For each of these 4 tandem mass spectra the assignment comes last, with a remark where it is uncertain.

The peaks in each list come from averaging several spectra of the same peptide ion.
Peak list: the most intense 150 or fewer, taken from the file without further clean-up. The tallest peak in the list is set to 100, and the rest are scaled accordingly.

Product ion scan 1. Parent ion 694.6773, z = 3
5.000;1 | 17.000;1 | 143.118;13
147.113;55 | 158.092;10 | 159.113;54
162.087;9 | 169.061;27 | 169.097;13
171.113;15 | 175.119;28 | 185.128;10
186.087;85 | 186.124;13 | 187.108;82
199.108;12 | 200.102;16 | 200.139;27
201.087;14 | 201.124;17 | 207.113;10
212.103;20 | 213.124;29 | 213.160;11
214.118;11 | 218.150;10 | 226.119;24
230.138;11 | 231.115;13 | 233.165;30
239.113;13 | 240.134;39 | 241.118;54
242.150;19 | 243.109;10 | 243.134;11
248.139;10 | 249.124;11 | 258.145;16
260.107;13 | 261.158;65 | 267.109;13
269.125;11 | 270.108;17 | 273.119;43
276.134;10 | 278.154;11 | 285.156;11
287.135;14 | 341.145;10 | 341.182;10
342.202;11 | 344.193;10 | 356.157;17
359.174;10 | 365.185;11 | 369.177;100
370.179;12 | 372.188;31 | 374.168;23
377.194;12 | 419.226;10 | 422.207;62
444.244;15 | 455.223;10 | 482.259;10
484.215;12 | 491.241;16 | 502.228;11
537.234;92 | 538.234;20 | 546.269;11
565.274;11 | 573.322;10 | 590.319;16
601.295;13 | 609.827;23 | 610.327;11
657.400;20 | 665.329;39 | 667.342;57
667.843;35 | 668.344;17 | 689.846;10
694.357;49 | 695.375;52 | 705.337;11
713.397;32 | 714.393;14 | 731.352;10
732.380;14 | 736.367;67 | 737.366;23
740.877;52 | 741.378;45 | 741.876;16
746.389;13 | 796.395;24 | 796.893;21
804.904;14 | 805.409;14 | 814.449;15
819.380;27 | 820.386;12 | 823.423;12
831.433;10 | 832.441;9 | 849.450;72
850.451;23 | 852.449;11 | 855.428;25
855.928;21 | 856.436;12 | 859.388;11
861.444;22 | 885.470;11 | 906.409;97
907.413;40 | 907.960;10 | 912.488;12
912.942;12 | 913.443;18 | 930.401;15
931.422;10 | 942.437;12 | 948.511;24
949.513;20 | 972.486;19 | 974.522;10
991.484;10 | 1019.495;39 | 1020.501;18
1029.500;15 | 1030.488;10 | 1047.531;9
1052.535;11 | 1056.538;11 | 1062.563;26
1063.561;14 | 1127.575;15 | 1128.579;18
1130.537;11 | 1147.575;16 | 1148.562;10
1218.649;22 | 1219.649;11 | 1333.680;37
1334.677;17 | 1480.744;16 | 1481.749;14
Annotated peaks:
m/z 147.11: y1
m/z 278.15: y2
m/z 365.19: y3
m/z 422.21: y4
m/z 537.23: y5
m/z 665.33: y6
m/z 736.37: y7
m/z 849.45: y8
m/z 948.51: y9
m/z 1062.56: y10
m/z 1218.65: y12
m/z 609.83: y12^2+
m/z 1333.68: y13
m/z 667.34: y13^2+
m/z 1480.74: y14
m/z 740.88: y14^2+
m/z 804.90: y15^2+
m/z 855.43: y16^2+
m/z 187.11: b2
m/z 831.43: y8-H2O
m/z 796.40: y15-NH3^2+
m/z 169.10: b2-H2O
m/z 226.12: b3-H2O
m/z 159.11: a2
m/z 372.19: internal AKN(deam)G
m/z 538.23: y5 13C
m/z 610.33: y12^2+ 13C
m/z 667.84: y13^2+ 13C
m/z 668.34: y13^2+ 13C2
m/z 737.37: y7 13C
m/z 741.38: y14^2+ 13C
m/z 741.88: y14^2+ 13C2
m/z 796.89: y15-NH3^2+ 13C
m/z 805.41: y15^2+ 13C
m/z 832.44: y8-H2O 13C
m/z 850.45: y8 13C
m/z 855.93: y16^2+ 13C
m/z 856.44: y16^2+ 13C2
m/z 949.51: y9 13C
m/z 1063.56: y10 13C
m/z 1219.65: y12 13C
m/z 1334.68: y13 13C
m/z 1481.75: y14 13C
First choice: VSGQ(deam)TQFN(deam)GVNVLAKN(deam)GSMK [probable] / VSGQTQ(deam)FN(deam)GVNVLAKN(deam)GSMK [outside chance]
Molecular formula: C88H144N24O32S | Protein: Flagellin (fliC, P04949) | Position in protein: 126-145 | Order not fixed by the main ion series: V1-S2, G3-Q4, G9-V10

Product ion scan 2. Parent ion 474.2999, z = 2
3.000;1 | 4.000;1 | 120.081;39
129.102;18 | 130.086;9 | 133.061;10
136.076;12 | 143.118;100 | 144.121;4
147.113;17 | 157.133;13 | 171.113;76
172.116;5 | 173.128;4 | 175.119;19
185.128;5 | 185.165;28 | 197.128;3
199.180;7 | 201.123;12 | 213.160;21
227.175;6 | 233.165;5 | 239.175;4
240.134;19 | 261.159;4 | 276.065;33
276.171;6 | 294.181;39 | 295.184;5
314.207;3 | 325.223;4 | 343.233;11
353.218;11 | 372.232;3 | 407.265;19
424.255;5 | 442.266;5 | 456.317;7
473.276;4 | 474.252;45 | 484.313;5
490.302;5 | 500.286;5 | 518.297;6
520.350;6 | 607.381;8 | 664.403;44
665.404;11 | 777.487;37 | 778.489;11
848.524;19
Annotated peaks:
m/z 147.11: y1
m/z 294.18: y2
m/z 407.27: y3
m/z 520.35: y4
m/z 607.38: y5
m/z 664.40: y6
m/z 777.49: y7
m/z 848.52: y8
m/z 171.11: b2
m/z 129.10: y1-H2O
m/z 130.09: y1-NH3
m/z 276.17: y2-H2O
m/z 143.12: a2
m/z 157.13: internal AL-CO
m/z 173.13: internal SL-CO
m/z 185.13: internal AL
m/z 199.18: internal LL-CO
m/z 201.12: internal SL
m/z 227.18: internal LL
m/z 233.17: internal LF-CO
m/z 261.16: internal LF
m/z 314.21: internal SLL
m/z 120.08: immonium F
m/z 144.12: a2 13C
m/z 172.12: b2 13C
m/z 295.18: y2 13C
m/z 665.40: y6 13C
m/z 778.49: y7 13C
First choice: VALGSLLFK [secure]
Molecular formula: C46H78N10O11 | Protein: Putative inorganic phosphate export protein YjbB (yjbB, P0AF43) | Position in protein: 238-246 | Order not fixed by the main ion series: none

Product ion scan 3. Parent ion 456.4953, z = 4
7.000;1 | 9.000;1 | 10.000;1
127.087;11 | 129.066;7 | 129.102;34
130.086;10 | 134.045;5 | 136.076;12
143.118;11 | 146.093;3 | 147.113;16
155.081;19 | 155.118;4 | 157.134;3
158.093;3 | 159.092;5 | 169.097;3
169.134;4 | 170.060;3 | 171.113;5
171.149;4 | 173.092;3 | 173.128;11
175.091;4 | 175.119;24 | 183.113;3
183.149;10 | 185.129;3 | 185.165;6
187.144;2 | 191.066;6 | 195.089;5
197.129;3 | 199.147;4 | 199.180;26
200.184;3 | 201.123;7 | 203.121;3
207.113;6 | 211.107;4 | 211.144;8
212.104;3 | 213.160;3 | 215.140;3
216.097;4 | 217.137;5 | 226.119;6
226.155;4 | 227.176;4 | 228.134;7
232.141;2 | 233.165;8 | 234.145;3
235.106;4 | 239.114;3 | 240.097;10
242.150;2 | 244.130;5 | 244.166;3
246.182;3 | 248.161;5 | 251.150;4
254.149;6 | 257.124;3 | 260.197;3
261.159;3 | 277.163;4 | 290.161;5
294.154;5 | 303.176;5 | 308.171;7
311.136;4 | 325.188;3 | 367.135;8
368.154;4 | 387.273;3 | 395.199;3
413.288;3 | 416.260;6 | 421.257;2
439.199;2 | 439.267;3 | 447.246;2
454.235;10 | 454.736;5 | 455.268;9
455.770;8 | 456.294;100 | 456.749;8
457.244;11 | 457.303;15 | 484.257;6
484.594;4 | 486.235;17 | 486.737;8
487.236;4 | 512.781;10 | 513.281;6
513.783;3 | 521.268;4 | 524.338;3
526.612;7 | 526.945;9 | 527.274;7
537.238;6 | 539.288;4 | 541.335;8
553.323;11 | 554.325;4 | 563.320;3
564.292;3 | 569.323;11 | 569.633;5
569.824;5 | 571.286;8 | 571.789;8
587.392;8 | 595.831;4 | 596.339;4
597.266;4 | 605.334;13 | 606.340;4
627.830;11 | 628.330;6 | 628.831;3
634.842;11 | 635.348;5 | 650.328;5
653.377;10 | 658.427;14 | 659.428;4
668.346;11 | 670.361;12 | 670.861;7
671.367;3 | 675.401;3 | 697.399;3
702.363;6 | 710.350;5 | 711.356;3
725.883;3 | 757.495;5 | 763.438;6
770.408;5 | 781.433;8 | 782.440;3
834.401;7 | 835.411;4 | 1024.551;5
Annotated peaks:
m/z 175.12: y1
m/z 303.18: y2
m/z 416.26: y3
m/z 553.32: y4
m/z 277.16: y4^2+
m/z 668.35: y5
m/z 781.43: y6
m/z 1024.55: y8
m/z 512.78: y8^2+
m/z 569.32: y9^2+
m/z 634.84: y10^2+
m/z 670.36: y11^2+
m/z 447.25: y11^3+
m/z 228.13: b2
m/z 484.26: b4
m/z 158.09: y1-NH3
m/z 725.88: y12-NH3^2+
m/z 211.11: b2-NH3
m/z 513.28: y8^2+ 13C
m/z 513.78: y8^2+ 13C2
m/z 554.33: y4 13C
m/z 569.82: y9^2+ 13C
m/z 635.35: y10^2+ 13C
m/z 670.86: y11^2+ 13C
m/z 671.37: y11^2+ 13C2
m/z 782.44: y6 13C
First choice: VQQQAMIDKLDHLQR [secure]
Molecular formula: C77H131N25O24S | Protein: Glycosyl hydrolase DigH (digH, P64426) | Position in protein: 86-100 | Order not fixed by the main ion series: V1-Q2, D8-K9

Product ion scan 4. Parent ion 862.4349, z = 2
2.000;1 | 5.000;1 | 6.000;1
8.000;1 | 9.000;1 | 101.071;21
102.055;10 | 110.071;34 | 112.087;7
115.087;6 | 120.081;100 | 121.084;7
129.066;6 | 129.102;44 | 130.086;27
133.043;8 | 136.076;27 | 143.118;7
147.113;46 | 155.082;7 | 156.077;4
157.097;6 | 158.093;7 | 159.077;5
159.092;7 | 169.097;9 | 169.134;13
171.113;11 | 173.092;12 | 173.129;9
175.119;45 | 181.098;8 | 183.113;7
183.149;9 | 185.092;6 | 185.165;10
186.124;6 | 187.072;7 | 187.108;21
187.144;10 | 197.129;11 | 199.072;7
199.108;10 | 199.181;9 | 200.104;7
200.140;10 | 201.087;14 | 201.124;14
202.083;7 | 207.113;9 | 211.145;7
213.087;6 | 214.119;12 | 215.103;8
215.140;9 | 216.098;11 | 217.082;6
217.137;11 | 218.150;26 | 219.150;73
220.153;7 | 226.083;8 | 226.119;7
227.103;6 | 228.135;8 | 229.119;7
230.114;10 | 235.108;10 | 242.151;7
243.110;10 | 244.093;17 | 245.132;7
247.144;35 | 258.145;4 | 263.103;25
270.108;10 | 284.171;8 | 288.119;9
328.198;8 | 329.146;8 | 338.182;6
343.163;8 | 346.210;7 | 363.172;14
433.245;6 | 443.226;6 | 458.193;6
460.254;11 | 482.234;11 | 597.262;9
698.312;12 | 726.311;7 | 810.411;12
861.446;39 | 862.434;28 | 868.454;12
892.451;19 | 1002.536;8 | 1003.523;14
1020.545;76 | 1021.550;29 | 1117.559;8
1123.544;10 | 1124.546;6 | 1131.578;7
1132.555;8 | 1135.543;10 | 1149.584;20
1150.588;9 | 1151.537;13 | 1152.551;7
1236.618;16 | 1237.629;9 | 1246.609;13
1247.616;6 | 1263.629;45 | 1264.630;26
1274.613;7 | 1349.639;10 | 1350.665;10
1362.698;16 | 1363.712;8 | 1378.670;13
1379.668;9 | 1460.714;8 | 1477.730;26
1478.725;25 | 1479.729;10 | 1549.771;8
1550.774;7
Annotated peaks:
m/z 147.11: y1
m/z 218.15: y2
m/z 346.21: y3
m/z 460.25: y4
m/z 1149.58: y10
m/z 1263.63: y11
m/z 1362.70: y12
m/z 1477.73: y13
m/z 247.14: b2
m/z 726.31: b6
m/z 1151.54: b10
m/z 1378.67: b12
m/z 129.10: y1-H2O
m/z 130.09: y1-NH3
m/z 200.14: y2-H2O
m/z 201.12: y2-NH3
m/z 328.20: y3-H2O
m/z 1131.58: y10-H2O
m/z 1132.56: y10-NH3
m/z 1460.71: y13-NH3
m/z 443.23: b4-H2O
m/z 1246.61: b11-H2O
m/z 219.15: a2
m/z 698.31: a6
m/z 1123.54: a10
m/z 1350.67: a12
m/z 862.43: p^2+
m/z 329.15: internal DVN
m/z 101.07: immonium Q
m/z 120.08: immonium F
m/z 121.08: immonium F 13C
m/z 220.15: a2 13C
m/z 1124.55: a10 13C
m/z 1150.59: y10 13C
m/z 1152.55: b10 13C
m/z 1247.62: b11-H2O 13C
m/z 1264.63: y11 13C
m/z 1363.71: y12 13C
m/z 1379.67: b12 13C
m/z 1478.73: y13 13C
m/z 1479.73: y13 13C2
First choice: VFDVNEPLSQLNQAK plus a sodium ion in place of a proton (+21.982 Da), site not determined [uncertain] / VFDVNEPLSQINQAK and a sodium ion in place of a proton (+21.982 Da), position not fixed by the fragments [uncertain]

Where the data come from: The sample analysed here came from Escherichia coli. The technique used to fragment the peptides was HCD.